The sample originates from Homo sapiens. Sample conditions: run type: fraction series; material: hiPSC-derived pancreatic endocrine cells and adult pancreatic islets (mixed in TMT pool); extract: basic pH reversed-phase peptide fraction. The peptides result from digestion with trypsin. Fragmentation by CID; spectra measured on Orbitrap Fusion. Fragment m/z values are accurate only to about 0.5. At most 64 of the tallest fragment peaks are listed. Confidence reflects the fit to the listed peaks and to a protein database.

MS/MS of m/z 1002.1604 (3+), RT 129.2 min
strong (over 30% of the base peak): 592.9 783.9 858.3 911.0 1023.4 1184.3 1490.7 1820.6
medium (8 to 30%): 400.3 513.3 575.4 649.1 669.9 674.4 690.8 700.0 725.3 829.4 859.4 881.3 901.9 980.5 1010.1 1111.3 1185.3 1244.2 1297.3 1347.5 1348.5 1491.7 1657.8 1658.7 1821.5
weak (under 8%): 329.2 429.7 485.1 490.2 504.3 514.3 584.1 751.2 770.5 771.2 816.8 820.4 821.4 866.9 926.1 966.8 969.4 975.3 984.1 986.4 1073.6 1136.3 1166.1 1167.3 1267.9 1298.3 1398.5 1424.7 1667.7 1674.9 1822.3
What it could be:
#1 [+229.1629]-VFC[+57.0215]NMETGETC[+57.0215]VYPTQPSVAQK[+229.1629] (99%)
Mods: a TMT 6/10/11-plex tag on the N-terminus, carbamidomethylation on C3, carbamidomethylation on C11 and a TMT 6/10/11-plex tag on K22
Elemental formula: C124[13C]8H208N30[15N]2O41S3
Calculated mass: 3003.4546 Da
Mass error: +1.6 ppm
Explained intensity: 60%
Bond coverage: 12 of 21
Source protein: Collagen alpha-1(I) chain (COL1A1, P02452)
Position in protein: 1289-1310
Species: Homo sapiens
Precursor neutral mass: 3003.459 Da
Residues whose order the peaks leave open: F2-M5, E6-T7, G8-E9, C11-V12, P14-T15, P17-S18, Q21-K22
Fragment assignments:
mz,ion
504.3,y2
575.4,y3
858.3,y6
429.7,y6++
986.4,y7
1184.3,y9
592.9,y9++
1347.5,y10
329.2,b1
881.3,b5
1111.3,b7
1297.3,b9
649.1,b9++
1398.5,b10
700.0,b10++
1657.8,b12
829.4,b12++
1820.6,b13
911.0,b13++
1166.1,b18++
969.4,y7-NH3
820.4,b12-H2O++
901.9,b13-H2O++
674.4,y4 or y10++
1010.1,b6 or b15++
859.4,y6 M+1
1185.3,y9 M+1
1298.3,b9 M+1
1348.5,y10 M+1
1658.7,b12 M+1
1821.5,b13 M+1